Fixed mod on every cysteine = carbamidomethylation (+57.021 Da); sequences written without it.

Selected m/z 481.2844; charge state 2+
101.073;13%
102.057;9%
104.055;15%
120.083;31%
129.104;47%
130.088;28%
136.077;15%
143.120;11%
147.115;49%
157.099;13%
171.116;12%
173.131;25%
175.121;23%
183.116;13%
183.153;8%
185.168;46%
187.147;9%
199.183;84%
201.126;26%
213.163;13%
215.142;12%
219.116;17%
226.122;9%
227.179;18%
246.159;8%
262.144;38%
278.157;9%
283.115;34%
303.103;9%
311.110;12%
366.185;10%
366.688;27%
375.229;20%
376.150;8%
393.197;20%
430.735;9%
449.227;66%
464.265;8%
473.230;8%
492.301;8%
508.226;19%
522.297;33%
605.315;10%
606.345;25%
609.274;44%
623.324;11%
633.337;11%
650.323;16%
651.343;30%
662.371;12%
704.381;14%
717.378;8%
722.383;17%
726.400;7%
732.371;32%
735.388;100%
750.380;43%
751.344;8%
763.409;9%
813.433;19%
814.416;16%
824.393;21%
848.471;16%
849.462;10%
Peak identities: y(1) 175.121; y(2) 246.159; y(4) 492.301; y(5) 606.345; y(6) 735.388; y(7) 848.471; b(2) 227.179; y(6)-H2O 717.378; a(2) 199.183; imm. E 102.057; imm. F 120.083
Putative peptide: LIENFVAR
Conf.: 0.99
PTMs: none
Elemental formula: C44H72N12O12
Matched intensity: 24%
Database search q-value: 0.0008
Protein: Anthranilate phosphoribosyltransferase (trpD, A0A1D2K6K4)
Protein's organism: Brochothrix thermosphacta
Order taken from the database: F5-V6

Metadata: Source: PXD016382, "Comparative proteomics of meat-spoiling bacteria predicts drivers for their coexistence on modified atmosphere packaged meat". Experimental condition: material: bacterial cells; medium: meat simulation medium; time: exponential growth phase. The protein sample was treated with trypsin for digestion. Data were collected with HCD fragmentation on Q Exactive HF-X.